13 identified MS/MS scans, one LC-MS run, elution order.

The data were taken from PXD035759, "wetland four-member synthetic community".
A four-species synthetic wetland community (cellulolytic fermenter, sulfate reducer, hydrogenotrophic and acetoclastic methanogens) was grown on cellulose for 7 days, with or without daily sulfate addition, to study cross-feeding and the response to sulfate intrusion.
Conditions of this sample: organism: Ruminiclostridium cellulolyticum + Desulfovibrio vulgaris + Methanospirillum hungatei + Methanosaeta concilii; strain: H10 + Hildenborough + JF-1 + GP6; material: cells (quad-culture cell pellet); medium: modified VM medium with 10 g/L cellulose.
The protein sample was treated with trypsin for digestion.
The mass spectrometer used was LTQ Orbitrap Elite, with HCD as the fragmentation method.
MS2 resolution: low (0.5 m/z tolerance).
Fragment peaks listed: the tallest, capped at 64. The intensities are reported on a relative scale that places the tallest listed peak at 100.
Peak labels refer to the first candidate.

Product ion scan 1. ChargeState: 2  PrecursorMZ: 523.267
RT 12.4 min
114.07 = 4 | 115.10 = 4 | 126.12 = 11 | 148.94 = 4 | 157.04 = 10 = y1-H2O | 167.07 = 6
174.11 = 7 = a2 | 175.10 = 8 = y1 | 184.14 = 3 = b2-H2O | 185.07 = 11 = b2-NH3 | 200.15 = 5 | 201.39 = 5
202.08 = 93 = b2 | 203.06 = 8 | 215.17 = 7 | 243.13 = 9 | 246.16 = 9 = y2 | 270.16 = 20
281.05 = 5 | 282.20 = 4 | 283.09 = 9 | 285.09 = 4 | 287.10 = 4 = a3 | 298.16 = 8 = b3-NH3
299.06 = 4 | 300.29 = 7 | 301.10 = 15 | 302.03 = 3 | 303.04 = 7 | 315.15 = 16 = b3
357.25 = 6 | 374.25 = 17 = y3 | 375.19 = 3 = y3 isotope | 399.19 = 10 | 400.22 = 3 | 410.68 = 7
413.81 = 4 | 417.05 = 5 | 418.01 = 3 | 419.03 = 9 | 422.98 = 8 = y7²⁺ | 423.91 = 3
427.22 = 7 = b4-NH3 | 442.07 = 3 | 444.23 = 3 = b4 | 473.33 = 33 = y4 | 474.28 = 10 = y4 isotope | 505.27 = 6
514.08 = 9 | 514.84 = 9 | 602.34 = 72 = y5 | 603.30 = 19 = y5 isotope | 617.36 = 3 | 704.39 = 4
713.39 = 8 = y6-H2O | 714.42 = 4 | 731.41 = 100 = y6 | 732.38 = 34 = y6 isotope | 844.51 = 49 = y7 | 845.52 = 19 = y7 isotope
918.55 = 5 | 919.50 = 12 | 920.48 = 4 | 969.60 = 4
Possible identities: {"SNIEEVQAR": "99%"}

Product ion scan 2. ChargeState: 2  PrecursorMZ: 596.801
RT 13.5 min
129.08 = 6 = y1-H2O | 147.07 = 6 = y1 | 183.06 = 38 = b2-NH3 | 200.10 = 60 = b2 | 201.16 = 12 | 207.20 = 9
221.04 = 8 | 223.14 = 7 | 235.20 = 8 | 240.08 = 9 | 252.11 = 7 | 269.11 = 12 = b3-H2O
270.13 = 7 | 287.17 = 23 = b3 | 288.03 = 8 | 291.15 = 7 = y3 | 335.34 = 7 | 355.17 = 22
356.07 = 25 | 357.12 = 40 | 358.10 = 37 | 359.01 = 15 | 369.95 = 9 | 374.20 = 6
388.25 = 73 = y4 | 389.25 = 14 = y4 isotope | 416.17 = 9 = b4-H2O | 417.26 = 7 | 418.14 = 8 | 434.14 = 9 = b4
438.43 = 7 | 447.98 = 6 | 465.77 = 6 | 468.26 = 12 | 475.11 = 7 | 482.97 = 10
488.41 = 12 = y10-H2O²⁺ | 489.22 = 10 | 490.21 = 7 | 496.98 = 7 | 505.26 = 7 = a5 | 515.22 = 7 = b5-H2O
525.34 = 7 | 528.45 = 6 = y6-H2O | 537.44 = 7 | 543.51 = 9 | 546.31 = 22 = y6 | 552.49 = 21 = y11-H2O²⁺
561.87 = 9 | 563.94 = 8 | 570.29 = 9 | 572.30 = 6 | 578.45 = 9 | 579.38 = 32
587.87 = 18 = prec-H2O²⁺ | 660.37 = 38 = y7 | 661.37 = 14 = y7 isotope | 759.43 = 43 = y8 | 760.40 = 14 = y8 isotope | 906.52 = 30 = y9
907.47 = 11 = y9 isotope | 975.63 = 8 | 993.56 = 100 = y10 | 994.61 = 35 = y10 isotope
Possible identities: {"AQSFVNGTPSGK": "99%"}

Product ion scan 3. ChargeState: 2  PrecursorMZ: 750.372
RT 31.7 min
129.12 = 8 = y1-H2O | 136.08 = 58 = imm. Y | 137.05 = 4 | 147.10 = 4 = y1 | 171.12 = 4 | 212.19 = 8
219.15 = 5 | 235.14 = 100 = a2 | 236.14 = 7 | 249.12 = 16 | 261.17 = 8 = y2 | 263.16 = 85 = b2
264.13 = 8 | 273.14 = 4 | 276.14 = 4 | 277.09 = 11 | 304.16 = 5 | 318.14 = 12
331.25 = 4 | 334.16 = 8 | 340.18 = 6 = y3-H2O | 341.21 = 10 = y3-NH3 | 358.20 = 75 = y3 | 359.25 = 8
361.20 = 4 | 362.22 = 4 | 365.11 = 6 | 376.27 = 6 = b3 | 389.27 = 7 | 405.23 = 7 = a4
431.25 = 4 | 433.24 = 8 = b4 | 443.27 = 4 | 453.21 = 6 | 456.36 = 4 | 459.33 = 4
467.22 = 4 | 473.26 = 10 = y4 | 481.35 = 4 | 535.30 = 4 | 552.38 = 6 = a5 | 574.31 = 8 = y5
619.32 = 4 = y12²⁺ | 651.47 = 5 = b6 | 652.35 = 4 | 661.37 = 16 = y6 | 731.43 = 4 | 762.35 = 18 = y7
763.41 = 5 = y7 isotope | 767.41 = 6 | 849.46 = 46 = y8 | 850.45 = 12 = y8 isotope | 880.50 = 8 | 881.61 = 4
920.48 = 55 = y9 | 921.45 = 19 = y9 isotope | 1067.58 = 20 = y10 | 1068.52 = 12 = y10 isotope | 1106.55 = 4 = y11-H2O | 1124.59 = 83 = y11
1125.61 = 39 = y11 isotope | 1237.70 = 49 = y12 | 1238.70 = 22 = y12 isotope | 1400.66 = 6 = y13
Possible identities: {"VYLGFASTSTDPNK": "99%"}

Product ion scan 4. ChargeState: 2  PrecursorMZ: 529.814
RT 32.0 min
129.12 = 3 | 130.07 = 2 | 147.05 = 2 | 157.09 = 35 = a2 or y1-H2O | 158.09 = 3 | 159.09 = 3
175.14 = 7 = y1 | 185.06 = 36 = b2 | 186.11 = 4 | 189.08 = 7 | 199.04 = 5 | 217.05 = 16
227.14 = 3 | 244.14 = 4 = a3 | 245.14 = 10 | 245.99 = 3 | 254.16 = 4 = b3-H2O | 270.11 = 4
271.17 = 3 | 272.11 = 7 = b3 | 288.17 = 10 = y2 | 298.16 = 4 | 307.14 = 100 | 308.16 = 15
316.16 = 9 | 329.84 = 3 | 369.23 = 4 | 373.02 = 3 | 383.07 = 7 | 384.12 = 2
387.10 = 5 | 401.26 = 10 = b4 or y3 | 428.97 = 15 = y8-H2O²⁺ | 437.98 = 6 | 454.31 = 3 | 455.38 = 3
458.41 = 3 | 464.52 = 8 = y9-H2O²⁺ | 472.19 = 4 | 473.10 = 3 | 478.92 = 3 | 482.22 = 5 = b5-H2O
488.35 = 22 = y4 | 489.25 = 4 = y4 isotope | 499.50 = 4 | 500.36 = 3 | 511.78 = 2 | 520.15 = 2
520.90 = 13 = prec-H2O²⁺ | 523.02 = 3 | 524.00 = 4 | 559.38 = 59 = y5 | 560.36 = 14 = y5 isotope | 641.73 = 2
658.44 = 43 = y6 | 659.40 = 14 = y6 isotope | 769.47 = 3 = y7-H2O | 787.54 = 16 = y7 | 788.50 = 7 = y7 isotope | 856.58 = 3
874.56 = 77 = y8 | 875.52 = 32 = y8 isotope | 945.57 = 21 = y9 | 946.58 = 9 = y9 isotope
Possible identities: {"LASEVASIIR": "99%"}

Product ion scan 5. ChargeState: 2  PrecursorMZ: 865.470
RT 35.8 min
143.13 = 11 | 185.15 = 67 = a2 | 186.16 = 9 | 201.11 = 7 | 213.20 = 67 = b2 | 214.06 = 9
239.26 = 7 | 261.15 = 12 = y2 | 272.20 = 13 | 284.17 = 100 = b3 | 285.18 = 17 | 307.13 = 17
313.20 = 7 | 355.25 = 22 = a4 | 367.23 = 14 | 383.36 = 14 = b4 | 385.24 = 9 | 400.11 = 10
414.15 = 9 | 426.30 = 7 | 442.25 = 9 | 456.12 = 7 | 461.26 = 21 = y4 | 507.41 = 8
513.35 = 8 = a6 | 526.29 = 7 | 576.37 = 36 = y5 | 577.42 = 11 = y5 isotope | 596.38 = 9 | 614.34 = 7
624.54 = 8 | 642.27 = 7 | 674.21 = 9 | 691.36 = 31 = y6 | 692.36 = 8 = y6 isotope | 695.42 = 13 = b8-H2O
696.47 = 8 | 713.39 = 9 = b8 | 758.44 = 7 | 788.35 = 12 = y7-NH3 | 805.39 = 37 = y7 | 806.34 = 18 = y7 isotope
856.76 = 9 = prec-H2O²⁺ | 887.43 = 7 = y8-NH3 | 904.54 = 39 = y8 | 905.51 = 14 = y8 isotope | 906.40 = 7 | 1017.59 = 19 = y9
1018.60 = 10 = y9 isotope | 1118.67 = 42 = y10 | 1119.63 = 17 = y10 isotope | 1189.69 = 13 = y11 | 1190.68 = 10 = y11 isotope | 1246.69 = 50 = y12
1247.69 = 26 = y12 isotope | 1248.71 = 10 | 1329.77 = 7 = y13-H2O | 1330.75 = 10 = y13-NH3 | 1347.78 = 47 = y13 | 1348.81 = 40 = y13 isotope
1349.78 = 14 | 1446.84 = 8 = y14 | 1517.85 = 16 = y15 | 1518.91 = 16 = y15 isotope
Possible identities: {"VIAVTGATLVNDDSLNK": "99%"}

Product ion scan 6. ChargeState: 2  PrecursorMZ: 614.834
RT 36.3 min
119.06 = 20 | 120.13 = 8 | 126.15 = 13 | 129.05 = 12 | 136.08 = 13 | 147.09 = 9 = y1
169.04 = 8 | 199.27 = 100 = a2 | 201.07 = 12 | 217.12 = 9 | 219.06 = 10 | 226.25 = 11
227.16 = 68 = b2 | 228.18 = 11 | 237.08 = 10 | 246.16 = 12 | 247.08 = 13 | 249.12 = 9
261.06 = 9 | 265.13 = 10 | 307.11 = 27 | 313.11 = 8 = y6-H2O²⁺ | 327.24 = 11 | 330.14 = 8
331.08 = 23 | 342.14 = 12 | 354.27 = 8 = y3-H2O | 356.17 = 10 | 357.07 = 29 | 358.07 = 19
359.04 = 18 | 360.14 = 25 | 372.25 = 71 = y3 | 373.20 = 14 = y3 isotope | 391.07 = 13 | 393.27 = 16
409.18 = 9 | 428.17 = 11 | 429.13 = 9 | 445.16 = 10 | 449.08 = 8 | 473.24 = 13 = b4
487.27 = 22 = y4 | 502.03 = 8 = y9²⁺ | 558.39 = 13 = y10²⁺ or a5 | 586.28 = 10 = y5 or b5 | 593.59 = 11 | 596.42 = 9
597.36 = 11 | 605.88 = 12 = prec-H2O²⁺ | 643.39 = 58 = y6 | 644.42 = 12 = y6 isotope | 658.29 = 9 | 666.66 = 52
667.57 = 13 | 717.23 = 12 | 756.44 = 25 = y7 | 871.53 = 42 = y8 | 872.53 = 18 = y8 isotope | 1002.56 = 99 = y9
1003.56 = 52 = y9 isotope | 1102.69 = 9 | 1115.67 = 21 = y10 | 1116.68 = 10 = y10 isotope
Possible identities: {"ILMDLGVDPQK": "99%"}

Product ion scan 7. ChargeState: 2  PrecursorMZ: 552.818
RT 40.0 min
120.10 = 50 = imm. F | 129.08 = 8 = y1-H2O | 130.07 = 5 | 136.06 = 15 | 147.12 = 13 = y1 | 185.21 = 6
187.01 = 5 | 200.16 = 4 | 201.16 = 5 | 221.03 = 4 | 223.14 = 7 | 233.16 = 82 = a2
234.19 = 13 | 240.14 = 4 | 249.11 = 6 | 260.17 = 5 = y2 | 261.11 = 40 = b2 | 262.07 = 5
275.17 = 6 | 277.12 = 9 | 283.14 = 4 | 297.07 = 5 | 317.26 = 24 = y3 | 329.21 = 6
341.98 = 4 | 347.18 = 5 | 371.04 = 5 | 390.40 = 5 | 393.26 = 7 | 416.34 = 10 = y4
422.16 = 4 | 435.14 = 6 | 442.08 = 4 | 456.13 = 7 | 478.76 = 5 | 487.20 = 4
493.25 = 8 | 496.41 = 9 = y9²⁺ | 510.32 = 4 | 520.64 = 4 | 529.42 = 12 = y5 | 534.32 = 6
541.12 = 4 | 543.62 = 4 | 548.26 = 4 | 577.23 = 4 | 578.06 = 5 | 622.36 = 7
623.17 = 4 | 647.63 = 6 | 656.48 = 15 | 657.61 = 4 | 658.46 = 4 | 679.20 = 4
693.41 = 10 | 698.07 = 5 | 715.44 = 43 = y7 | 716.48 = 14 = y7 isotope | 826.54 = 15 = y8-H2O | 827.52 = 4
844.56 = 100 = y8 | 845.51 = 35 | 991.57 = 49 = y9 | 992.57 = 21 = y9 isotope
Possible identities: {"IFEGELVGLK": "99%"}

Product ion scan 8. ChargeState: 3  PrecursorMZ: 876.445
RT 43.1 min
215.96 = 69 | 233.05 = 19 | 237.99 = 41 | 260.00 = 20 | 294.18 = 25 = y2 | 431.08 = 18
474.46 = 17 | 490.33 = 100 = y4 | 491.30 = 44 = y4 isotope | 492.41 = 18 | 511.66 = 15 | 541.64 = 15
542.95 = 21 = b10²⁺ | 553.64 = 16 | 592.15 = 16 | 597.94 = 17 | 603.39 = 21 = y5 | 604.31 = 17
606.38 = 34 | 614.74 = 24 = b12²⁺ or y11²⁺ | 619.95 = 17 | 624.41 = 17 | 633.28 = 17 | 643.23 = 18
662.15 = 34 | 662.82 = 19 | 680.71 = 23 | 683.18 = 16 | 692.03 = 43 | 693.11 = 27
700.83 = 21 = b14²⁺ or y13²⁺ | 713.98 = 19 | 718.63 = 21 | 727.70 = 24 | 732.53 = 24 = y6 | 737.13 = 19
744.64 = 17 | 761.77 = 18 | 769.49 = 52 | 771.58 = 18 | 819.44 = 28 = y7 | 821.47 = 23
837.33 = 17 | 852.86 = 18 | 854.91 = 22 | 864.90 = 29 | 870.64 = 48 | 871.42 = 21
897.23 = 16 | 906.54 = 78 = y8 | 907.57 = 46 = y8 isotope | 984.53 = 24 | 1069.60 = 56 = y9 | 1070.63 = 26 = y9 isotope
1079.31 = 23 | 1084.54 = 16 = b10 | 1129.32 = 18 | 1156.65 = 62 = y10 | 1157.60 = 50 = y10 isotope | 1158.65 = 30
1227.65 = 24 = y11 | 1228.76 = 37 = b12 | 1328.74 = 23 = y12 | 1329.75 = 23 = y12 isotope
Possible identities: {"KPVSNTNELTGSATASYSSELPVFK": "99%"}

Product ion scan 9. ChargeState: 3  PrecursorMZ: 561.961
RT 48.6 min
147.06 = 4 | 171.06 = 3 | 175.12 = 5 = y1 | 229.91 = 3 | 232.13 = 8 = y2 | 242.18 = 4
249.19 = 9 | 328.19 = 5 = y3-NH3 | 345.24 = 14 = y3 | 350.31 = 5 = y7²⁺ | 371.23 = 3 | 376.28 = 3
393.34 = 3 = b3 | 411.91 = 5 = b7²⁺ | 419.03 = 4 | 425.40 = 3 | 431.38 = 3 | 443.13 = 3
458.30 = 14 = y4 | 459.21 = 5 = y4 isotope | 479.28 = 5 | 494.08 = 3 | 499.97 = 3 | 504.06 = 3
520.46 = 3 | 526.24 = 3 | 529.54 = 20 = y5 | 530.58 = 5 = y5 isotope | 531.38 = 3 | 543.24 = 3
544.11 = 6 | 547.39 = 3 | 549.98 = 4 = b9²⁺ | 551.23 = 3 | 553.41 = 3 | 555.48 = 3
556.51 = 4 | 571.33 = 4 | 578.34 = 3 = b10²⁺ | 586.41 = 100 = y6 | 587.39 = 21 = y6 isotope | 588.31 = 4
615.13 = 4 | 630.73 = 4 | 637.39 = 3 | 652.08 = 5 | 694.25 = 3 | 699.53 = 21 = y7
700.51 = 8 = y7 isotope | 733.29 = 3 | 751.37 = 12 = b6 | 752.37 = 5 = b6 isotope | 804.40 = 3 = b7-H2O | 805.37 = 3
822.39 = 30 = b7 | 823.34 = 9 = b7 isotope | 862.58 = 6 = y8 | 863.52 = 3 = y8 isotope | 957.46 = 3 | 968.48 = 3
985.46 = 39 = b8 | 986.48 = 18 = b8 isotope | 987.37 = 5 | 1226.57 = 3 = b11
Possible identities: {"KYTENDAYIGALIGR": "99%"}

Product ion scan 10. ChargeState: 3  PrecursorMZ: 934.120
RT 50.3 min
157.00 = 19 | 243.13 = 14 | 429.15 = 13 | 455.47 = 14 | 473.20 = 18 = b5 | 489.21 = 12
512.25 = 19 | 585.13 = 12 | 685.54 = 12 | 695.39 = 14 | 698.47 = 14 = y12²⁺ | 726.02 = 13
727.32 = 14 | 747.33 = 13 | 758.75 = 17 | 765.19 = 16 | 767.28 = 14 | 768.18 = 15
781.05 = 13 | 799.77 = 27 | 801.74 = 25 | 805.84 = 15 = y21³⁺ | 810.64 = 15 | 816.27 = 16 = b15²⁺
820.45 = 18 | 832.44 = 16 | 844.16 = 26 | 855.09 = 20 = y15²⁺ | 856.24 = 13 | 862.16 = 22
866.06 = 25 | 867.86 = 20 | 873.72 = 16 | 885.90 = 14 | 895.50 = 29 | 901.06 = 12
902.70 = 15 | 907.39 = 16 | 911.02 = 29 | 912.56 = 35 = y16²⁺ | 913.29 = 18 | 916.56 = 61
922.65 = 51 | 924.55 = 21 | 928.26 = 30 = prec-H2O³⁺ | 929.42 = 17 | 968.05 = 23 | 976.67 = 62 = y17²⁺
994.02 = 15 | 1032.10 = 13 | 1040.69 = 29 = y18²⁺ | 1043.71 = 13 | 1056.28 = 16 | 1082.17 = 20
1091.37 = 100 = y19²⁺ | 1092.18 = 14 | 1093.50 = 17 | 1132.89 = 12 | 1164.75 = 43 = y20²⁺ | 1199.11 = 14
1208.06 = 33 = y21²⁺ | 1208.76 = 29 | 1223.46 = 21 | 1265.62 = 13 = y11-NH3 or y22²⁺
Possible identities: {"EAANSM(ox)TQQDAIELLFRPSFSTAEK": "99%"}

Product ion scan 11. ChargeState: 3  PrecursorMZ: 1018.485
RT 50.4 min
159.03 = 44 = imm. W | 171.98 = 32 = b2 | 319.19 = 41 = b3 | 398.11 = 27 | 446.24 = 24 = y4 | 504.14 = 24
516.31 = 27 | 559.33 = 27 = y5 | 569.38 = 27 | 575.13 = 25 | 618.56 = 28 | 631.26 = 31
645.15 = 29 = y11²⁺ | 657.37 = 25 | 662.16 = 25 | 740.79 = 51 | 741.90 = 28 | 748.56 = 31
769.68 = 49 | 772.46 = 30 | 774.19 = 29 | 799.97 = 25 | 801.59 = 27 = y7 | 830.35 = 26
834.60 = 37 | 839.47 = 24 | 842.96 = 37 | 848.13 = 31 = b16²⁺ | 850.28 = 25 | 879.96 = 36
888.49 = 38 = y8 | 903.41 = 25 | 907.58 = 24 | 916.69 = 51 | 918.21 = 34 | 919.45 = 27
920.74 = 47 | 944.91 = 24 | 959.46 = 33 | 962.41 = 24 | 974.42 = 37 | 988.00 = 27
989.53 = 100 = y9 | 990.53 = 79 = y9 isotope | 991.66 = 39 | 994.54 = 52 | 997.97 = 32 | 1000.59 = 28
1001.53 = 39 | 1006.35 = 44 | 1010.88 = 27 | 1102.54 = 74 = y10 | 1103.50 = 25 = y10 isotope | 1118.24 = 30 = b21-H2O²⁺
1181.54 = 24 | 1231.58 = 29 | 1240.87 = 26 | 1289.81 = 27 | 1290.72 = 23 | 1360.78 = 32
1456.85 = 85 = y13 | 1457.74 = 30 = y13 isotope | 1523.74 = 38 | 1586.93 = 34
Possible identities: {"GNFVSNGEFGIQAM(ox)EPAWITSNQIEAAR": "90%"}

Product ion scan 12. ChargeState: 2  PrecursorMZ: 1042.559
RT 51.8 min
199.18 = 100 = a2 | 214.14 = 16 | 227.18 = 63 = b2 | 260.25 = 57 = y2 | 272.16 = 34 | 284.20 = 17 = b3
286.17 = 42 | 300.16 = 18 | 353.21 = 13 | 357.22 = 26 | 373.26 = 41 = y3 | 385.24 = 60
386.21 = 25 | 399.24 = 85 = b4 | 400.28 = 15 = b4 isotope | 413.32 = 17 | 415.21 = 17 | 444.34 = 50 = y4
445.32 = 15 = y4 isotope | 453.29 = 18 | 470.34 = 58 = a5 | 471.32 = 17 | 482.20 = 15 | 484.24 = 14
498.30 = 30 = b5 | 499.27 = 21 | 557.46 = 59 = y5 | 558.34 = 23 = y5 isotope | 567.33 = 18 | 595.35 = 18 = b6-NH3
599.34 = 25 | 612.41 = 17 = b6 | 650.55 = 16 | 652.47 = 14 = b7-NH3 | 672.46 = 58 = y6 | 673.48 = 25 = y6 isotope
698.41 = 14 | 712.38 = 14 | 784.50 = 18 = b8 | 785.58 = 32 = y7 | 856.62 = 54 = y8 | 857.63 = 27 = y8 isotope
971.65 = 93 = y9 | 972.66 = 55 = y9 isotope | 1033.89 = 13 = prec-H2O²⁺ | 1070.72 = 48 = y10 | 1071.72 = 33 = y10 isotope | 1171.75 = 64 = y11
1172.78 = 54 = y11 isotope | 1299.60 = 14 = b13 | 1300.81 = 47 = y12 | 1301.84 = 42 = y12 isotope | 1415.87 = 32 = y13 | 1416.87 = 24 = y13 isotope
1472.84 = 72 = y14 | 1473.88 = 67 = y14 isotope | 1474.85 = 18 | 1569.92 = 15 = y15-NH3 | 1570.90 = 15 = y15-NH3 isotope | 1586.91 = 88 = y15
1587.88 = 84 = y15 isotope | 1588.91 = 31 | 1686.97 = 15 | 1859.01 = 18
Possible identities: {"LLGDVNGDETVDAIDLAILK": "99%"}

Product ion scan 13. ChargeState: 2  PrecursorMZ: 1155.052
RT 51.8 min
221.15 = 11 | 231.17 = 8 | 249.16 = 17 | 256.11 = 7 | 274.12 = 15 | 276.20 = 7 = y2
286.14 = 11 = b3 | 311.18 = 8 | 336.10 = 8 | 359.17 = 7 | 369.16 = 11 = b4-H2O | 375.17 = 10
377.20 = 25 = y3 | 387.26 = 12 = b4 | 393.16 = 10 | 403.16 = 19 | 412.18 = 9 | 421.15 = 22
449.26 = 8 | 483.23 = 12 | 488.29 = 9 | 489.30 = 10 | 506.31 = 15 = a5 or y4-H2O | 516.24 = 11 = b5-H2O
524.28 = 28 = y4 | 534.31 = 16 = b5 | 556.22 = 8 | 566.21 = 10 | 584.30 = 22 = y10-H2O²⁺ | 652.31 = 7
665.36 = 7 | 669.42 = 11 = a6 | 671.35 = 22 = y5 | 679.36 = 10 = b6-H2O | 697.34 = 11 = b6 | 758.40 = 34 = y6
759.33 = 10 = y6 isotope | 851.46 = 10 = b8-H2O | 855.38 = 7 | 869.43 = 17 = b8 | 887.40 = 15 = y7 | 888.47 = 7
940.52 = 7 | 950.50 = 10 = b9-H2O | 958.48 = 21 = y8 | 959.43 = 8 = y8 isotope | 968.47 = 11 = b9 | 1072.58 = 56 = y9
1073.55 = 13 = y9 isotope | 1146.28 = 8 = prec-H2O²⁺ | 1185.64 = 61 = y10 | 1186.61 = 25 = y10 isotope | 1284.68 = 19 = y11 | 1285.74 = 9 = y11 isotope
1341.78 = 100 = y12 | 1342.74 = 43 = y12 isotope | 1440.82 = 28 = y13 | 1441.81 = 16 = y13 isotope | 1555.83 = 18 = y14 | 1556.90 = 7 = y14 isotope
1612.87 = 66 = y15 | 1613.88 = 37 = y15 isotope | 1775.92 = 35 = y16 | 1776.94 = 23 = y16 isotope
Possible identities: {"IGDTFYGDVGVINAESFFTEK": "99%"}